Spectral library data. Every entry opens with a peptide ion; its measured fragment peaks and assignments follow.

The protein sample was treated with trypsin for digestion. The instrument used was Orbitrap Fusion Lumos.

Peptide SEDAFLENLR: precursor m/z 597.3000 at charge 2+
(120.081 481) = imm. F
(127.087 118)
(129.102 333)
(130.086 129)
(133.061 106)
(136.076 345)
(147.113 264)
(154.050 111)
(155.082 226)
(157.061 165)
(157.097 103)
(159.077 150)
(167.045 79)
(171.077 118)
(174.088 104)
(175.119 405) = y1
(185.056 150)
(185.165 131)
(189.087 453) = a2
(199.071 97) = b2-H2O
(199.181 101)
(201.123 129)
(202.083 353)
(215.140 83)
(217.082 520) = b2
(225.100 77)
(227.177 78)
(229.119 81)
(244.093 157)
(245.076 97)
(249.161 92)
(262.140 121)
(270.110 417)
(288.203 97) = y2
(314.101 80) = b3-H2O
(319.173 165)
(332.110 433) = b3
(361.220 109)
(377.170 89)
(385.217 82) = y3-NH3
(389.183 89)
(402.246 164) = y3
(403.147 139) = b4
(417.178 86)
(474.306 220)
(487.265 121)
(496.266 1000)
(531.289 365) = y4
(575.353 371)
(588.295 117) = parent-H2O^2
(644.374 613) = y5
(722.422 520)
(791.444 731) = y6
(821.411 143)
(837.446 413)
(846.437 85)
(862.478 408) = y7
(891.403 77)
(894.469 918)
(977.508 879) = y8
(978.528 89)
(990.475 78)
(991.521 719)
(1009.504 123)
P(correct): 90%

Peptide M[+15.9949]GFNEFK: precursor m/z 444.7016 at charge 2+
(102.055 145) = imm. E
(113.071 52)
(120.081 742) = imm. F
(129.103 571) = y1-H2O
(130.087 380) = y1-NH3
(136.076 94)
(141.067 71) = b2-CH4SO
(141.103 56)
(147.113 687) = y1
(157.134 54)
(167.056 184)
(173.129 87)
(175.120 232)
(177.070 98) = a2
(183.114 99)
(185.129 63)
(187.145 79)
(201.124 1000)
(205.065 128) = b2
(215.082 481)
(215.140 77)
(225.044 51)
(229.119 104)
(243.078 79)
(244.094 207)
(244.167 64)
(260.141 197)
(260.198 113)
(262.120 54)
(276.171 74) = y2-H2O
(288.136 161) = b3-CH4SO
(288.205 201)
(294.183 681) = y2
(329.125 72)
(331.236 79)
(342.998 61)
(352.134 70) = b3
(359.030 880)
(374.132 49)
(391.164 139) = int(FNE)
(402.180 130) = b4-CH4SO
(405.216 196) = y3-H2O
(412.703 457) = parent-CH4SO^2
(417.248 156)
(423.226 75) = y3
(430.175 51)
(436.190 56) = parent-NH3^2
(448.186 53) = int(GFNE)
(458.170 145)
(502.231 102)
(503.225 95)
(514.196 52)
(520.243 194) = y4-NH3
(531.222 323) = b5-CH4SO
(532.276 245)
(537.269 352) = y4
(643.307 143)
(646.378 77)
(661.317 639)
(684.337 171) = y5
(690.379 62)
(741.359 279) = y6
(751.343 556)
(774.424 81)
P(correct): 99%

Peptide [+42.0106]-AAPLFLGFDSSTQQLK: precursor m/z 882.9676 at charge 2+
(147.113 163) = y1
(159.092 56)
(175.119 84)
(178.283 79)
(183.149 382) = int(PL-CO)
(185.092 100) = b2
(186.124 86)
(197.129 56)
(201.124 97)
(205.098 54) = int(GF)
(211.145 434) = int(PL)
(213.162 55)
(229.119 189)
(233.130 59)
(233.166 73)
(242.150 75) = int(QL)
(247.111 83)
(249.160 82)
(254.151 65) = a3
(254.186 57)
(260.198 83) = y2
(262.119 131)
(263.139 52)
(272.175 65)
(274.120 51)
(282.146 622) = b3
(282.181 65) = int(APL)
(318.181 57) = int(FLG)
(324.192 91)
(330.218 109)
(332.146 110)
(342.204 267)
(358.214 408) = int(PLF)
(367.235 144) = a4
(371.231 66) = y3-NH3
(376.164 69)
(376.221 72)
(388.257 104) = y3
(395.231 517) = b4
(406.200 90)
(423.262 69)
(441.271 124)
(505.269 129)
(528.318 58) = int(PLFLG)
(542.300 185) = b5
(617.364 86) = y5
(704.391 94) = y6
(743.428 108)
(790.417 51)
(791.423 198) = y7
(814.475 70)
(864.440 67)
(906.452 214) = y8
(950.458 66)
(960.460 56)
(1053.525 207) = y9
(1078.568 98)
(1110.544 1000) = y10
(1149.614 91)
(1205.628 56) = y11-H2O
(1223.630 461) = y11
(1232.590 60)
(1370.697 284) = y12
(1483.793 78) = y13
P(correct): 99%